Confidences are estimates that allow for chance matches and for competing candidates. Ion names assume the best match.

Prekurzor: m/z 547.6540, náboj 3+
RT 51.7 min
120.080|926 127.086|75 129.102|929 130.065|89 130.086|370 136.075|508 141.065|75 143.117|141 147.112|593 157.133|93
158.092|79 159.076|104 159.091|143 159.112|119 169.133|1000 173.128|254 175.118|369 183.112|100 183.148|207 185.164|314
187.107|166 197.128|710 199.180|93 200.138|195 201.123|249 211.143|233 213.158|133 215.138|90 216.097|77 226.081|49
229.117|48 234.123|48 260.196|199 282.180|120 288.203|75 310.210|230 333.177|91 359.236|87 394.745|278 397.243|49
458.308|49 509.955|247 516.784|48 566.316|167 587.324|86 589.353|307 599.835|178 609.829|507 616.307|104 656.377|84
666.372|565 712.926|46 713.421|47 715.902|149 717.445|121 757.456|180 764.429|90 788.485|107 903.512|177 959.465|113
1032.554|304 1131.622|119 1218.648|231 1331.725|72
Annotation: [(129.102, "y1-H2O"), (147.112, "y1"), (666.372, "y12²⁺"), (609.829, "y11²⁺"), (130.086, "y1-NH3"), (589.353, "y5"), (1032.554, "y9"), (394.745, "y7²⁺"), (509.955, "y14³⁺"), (211.143, "b2"), (1218.648, "y11"), (310.210, "b3"), (183.148, "a2"), (260.196, "y2"), (903.512, "y8"), (566.316, "y10²⁺"), (715.902, "y13²⁺"), (717.445, "y6"), (1131.622, "y10"), (788.485, "y7"), (764.429, "y14²⁺"), (1331.725, "y12"), (397.243, "PVIS internal"), (516.784, "y9²⁺")]
Interpretation: IPVISVEDAKSEILK
Confidence in the match: 0.99
PTMs: none
Elemental formula: C74H129N17O24
Theoretical neutral mass: 1639.9396 Da
Share of listed intensity explained: 46%
Bonds covered: 12 of 14
From protein: DUF2470 domain-containing protein (PTTT1_LOCUS23044, A0A8J9X3J2)

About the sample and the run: The sample was prepared from Phaeodactylum tricornutum. Sample conditions: material: cells. Proteins were digested with trypsin. Run on Q Exactive Plus.